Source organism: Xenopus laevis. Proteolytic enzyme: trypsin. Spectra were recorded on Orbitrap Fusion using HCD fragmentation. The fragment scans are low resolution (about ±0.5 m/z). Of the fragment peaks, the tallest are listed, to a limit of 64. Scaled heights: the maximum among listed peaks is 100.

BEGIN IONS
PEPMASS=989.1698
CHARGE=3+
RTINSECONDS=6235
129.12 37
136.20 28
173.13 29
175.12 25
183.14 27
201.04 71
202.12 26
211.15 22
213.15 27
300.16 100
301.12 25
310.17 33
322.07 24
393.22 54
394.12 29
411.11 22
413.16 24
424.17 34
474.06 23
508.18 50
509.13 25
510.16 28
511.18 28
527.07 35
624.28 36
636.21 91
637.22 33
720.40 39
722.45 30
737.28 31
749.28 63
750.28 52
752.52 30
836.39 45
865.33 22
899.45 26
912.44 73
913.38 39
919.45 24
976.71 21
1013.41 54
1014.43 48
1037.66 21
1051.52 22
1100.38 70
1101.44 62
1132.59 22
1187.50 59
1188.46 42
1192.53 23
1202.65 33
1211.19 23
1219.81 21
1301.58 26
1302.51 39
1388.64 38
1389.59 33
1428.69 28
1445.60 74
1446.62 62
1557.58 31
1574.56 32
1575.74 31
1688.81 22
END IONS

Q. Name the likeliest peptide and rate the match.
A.
1) AEVLNPLVNSIQLEGSNSSTYIQDAFR: 99%

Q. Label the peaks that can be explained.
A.
m/z 175.12: y1
m/z 322.07: y2
m/z 393.22: y3
m/z 508.18: y4
m/z 636.21: y5
m/z 749.28: y6
m/z 912.44: y7
m/z 1013.41: y8
m/z 1100.38: y9
m/z 1187.50: y10
m/z 1301.58: y11
m/z 1388.64: y12
m/z 1445.60: y13
m/z 1574.56: y14
m/z 201.04: b2
m/z 300.16: b3
m/z 413.16: b4
m/z 624.28: b6
m/z 737.28: b7
m/z 836.39: b8
m/z 976.71: b19++
m/z 899.45: y16-H2O++
m/z 1211.19: y22-H2O++
m/z 510.16: b5-NH3
m/z 1132.59: b11-H2O
m/z 173.13: a2
m/z 136.20: Y immonium
m/z 637.22: y5 isotope
m/z 913.38: y7 isotope
m/z 1101.44: y9 isotope
m/z 1188.46: y10 isotope
m/z 1389.59: y12 isotope
m/z 1446.62: y13 isotope
m/z 1575.74: y14 isotope

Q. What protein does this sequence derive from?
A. protein NOXP20 isoform X1 (fam114a1.L, A0A1L8HTP8), residues 480 to 506.

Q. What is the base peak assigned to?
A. The ion b3 gives the peak at m/z 300.16; it corresponds to the first 3 residues (AEV), charge 1+.